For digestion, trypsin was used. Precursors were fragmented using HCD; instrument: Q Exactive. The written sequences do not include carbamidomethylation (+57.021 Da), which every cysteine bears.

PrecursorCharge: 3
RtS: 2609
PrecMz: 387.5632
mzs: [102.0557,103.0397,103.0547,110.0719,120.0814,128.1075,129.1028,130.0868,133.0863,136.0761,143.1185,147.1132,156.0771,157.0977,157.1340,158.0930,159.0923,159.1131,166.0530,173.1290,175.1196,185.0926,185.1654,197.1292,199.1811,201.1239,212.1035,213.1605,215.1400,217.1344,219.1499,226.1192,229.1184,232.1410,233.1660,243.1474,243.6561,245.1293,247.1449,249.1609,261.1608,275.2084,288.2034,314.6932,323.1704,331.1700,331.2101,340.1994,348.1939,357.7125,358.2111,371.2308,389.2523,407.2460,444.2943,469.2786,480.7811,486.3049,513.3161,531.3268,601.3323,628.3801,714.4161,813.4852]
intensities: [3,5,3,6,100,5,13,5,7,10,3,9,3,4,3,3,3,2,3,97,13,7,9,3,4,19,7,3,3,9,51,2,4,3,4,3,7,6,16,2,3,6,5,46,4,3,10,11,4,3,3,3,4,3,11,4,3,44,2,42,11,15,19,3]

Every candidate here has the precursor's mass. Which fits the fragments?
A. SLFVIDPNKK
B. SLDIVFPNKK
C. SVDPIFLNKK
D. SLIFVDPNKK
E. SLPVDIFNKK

The answer is A, SLFVIDPNKK.

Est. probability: 99%
Assignments:
- F immonium, 120.0814
- y1-H2O+, 129.1028
- y1-NH3+, 130.0868
- y1+, 147.1132
- a2+, 173.1290
- internal VI-CO, 185.1654
- b2+, 201.1239
- internal PN, 212.1035
- internal VI, 213.1605
- internal FV-CO, 219.1499
- internal ID, 229.1184
- internal LF-CO, 233.1660
- internal NK, 243.1474
- y4++, 243.6561
- internal FV, 247.1449
- internal LF, 261.1608
- y2+, 275.2084
- internal PNK, 340.1994
- b3+, 348.1939
- y6++, 357.7125
- y3+, 389.2523
- y7++, 407.2460
- y4-NH3+, 469.2786
- y8++, 480.7811
- y4+, 486.3049
- y5+, 601.3323
- y6+, 714.4161
- y7+, 813.4852